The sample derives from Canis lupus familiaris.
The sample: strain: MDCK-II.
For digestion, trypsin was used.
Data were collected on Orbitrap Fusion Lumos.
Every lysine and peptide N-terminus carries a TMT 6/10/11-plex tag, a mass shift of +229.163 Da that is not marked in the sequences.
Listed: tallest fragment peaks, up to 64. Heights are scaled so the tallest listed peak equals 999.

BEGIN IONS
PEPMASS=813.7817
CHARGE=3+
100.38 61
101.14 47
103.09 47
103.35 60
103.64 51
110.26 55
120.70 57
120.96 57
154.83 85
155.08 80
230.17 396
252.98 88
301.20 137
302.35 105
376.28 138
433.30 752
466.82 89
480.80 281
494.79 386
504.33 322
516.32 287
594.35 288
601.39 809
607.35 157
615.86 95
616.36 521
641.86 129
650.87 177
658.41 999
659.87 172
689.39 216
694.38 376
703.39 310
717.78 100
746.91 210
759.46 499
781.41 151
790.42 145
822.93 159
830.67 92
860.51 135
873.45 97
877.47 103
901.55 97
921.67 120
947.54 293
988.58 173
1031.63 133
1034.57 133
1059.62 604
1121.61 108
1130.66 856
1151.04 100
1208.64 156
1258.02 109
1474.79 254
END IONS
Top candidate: KEGAGSAATSSSSTTGPAGK, high
PTMs: only the fixed ones
Precursor error: +0.5 ppm
Bond coverage: 15 of 19
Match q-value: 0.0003
From protein: Eukaryotic translation initiation factor 3 subunit H (EIF3H, A0A8C0RCF2)
Organism: Canis lupus
Measured neutral mass: 2438.323 Da
Order not fixed by the main ion series: K1-G5
Explained peaks:
ion	m/z
y5	658.41
b8	1130.66
y4	601.39
y2	433.30
b7	1059.62
b9++	616.36
y6	759.46
whole tag	230.17
b6++	494.79
b11-H2O++	694.38
y3	504.33
b11++	703.39
y8	947.54
b12-H2O	1474.79
b12++	746.91
b10-H2O++	650.87
b6	988.58
b10++	659.87
b9-H2O++	607.35
y11	1208.64
b13-H2O++	781.41
b13++	790.42
y1	376.28
y4++	301.20
y7	860.51
y9	1034.57
a7	1031.63
y10	1121.61
b5	901.55
internal GP	155.08